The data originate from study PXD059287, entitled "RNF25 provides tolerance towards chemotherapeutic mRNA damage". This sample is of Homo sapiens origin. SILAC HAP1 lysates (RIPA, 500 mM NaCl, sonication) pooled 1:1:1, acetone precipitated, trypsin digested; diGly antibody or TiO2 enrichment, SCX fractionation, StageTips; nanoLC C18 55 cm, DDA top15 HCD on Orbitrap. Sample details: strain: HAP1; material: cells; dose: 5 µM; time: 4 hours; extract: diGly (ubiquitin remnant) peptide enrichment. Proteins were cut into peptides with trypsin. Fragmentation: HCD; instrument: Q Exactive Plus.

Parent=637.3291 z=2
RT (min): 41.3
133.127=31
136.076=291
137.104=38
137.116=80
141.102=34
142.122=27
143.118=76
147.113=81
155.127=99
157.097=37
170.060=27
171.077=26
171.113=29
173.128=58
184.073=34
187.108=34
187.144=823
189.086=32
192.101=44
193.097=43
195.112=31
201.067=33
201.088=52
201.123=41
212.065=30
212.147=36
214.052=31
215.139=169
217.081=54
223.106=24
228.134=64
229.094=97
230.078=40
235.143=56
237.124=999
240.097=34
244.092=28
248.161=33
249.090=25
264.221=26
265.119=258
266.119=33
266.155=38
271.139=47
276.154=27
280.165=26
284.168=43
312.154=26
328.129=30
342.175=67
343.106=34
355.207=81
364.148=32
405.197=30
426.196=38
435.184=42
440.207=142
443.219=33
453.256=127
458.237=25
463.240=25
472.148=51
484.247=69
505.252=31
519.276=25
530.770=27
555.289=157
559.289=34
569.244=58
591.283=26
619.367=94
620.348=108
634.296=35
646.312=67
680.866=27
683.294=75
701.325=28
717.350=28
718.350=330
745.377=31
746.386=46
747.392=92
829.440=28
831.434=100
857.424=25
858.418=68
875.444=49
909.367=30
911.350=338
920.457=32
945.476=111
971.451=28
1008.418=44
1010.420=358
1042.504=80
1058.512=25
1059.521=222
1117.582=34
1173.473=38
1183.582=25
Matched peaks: y1 +K(+8) at 155.127; y2 +E at 284.168; y3 +A at 355.207; y4 +E at 484.247; y5 +A at 555.289; y6 +Y at 718.350; y7 +L at 831.434; y8 +N at 945.476; y9 +N at 1059.521; b2 +TL at 215.139; y1-H2O at 137.116; y2-H2O at 266.155; y6-NH3 at 701.325; y9-NH3 at 1042.504; b3-NH3 at 312.154; b4-NH3 at 426.196; a2 at 187.144; internal LNN at 342.175; internal YAE at 364.148; imm Y at 136.076
Call: TLNNLYAEAEK(+8) [almost certain, 99%]
Modifications: a heavy SILAC label on K11 | Elemental formula: C49[13C]6H88N12[15N]2O20 | Bonds covered: 9 of 10 | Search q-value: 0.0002 | Protein: Golgin subfamily A member 7 (GOLGA7, Q7Z5G4) | Position in protein: 49-59 | Organism: Homo sapiens